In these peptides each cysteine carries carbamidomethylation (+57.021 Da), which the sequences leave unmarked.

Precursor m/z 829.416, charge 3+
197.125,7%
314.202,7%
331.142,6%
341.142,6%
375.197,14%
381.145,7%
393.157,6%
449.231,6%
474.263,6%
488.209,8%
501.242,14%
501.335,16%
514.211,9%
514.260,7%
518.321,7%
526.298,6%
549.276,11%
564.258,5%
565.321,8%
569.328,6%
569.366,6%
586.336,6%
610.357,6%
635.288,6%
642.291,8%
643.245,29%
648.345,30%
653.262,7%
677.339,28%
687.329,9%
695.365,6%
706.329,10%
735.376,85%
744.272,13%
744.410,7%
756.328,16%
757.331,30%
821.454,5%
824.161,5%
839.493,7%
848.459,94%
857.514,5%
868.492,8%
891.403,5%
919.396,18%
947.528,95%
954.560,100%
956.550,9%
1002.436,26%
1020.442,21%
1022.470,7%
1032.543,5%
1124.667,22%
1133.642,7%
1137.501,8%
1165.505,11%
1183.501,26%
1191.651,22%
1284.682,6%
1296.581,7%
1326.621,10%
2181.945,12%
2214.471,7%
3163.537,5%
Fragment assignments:
549.276  y_4
648.345  y_5
735.376  y_6
848.459  y_7
947.528  y_8
474.263  y_8(2+)
643.245  b_5
756.328  b_6
919.396  b_7
1020.442  b_8
1183.501  b_9
1296.581  b_10
1002.436  b_8-H2O
891.403  a_7
Possible sequences:
1) FDHNEIYTYIGSVVISVNPYR (confidence 99%)
Modifications: none
Backbone bonds with an ion: 11 of 20
Protein match: Unconventional myosin-Ib (Myo1b, P46735)
Location: 39-59
Protein's organism: Mus musculus
Stretches of unproven order: F1-E5, G11-V13, N18-R21

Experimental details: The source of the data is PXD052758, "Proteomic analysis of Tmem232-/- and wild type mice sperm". Sample species: Mus musculus. Recorded for this sample: material: sperm from caudal epididymis; time: 8 weeks old; multiplexed genotypes: Tmem232 knockout and wild type. Cleavage enzyme: trypsin. Mass spectrometer: timsTOF Pro. Where isotope peaks gave a fragment's charge, it was converted to its singly charged m/z.